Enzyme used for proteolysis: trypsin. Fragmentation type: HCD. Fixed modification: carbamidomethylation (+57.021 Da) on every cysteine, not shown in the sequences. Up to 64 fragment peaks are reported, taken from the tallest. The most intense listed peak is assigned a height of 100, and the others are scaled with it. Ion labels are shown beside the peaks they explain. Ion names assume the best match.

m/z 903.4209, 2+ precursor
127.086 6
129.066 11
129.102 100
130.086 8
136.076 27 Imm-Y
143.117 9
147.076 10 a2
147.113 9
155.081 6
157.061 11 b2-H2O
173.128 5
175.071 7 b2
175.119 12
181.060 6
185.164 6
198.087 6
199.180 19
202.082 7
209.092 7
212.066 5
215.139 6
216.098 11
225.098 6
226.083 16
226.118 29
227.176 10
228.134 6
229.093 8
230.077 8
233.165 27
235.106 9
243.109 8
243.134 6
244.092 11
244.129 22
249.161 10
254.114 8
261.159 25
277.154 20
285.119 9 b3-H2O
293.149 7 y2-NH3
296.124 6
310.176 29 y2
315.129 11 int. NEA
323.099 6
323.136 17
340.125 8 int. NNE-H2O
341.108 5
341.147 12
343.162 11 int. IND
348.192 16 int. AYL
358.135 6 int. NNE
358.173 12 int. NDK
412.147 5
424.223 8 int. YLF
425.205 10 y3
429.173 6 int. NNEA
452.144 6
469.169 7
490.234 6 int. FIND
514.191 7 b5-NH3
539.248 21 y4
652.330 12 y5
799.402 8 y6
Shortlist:
1. SSQNNEAYLFINDKY: 0.90
Modifications: none
Formula: C80H116N20O28
Monoisotopic mass: 1804.8268 Da
Bonds covered: 6 of 14
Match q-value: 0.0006
Observed mass: 1804.827 Da
Specificity: one end was not made by the enzyme
Stretches of unproven order: Q3-L9, K14-Y15